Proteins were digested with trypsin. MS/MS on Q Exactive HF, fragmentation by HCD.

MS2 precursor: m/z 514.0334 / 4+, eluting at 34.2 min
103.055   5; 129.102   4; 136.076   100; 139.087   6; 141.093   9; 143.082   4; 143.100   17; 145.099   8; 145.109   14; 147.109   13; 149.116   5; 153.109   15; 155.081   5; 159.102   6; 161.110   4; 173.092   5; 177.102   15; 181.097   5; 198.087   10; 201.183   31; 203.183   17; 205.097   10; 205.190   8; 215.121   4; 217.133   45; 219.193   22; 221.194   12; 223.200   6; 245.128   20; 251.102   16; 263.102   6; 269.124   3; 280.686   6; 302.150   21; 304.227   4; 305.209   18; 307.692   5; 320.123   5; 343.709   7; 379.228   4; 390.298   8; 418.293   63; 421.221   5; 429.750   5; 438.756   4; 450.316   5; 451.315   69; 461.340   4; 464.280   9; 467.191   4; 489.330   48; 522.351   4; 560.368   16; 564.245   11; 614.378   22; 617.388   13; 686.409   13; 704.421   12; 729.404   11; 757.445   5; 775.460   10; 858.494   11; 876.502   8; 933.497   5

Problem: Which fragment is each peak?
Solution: {"y1": 451.315, "y2": 614.378, "y2++": 307.692, "y3": 729.404, "y5": 933.497, "b1": 418.293, "b2": 489.330, "b3": 560.368, "b4": 617.388, "b5": 704.421, "b6": 775.460, "b7": 876.502, "b5-H2O": 686.409, "b6-H2O": 757.445, "b7-H2O": 858.494, "a1": 390.298, "a2": 461.340, "AA internal": 143.082, "AT-H2O internal": 155.081, "AT internal": 173.092, "FG-CO internal": 177.102, "FG internal": 205.097, "PF-CO internal": 217.133, "PF internal": 245.128, "FD internal": 263.102, "PFG internal": 302.150, "GFD internal": 320.123, "FGFD internal": 467.191, "PFGFD internal": 564.245, "Imm-Y": 136.076, "intact tag": 305.209}

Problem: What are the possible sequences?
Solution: [+304.2054]-LAAGSATPFGFDYK[+304.2054] (very high)